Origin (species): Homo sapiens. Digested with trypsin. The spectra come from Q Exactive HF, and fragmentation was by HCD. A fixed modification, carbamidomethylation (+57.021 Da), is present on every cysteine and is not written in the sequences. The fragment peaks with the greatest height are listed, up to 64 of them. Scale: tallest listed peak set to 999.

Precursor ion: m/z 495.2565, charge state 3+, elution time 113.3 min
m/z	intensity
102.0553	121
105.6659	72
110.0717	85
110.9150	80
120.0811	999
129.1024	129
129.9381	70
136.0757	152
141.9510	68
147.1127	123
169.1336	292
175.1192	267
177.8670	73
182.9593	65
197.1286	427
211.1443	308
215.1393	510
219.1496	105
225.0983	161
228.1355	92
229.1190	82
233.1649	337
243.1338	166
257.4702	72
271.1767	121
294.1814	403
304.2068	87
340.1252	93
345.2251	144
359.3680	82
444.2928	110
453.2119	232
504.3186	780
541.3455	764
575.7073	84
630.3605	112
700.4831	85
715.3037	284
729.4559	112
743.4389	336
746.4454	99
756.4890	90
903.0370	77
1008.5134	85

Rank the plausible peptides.
SHDLFDIDPVVAR (0.99)

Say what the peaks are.
y1 +R = 175.12, y3 +VA = 345.23, y4 +V = 444.29, y5 +P = 541.35, y5++ = 271.18, b2 +SH = 225.10, b3 +D = 340.13, b4 +L = 453.21, b6 +FD = 715.30, imm(H) = 110.07, imm(F) = 120.08

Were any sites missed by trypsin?
None present.

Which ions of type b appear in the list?
b2, b3, b4 and b6.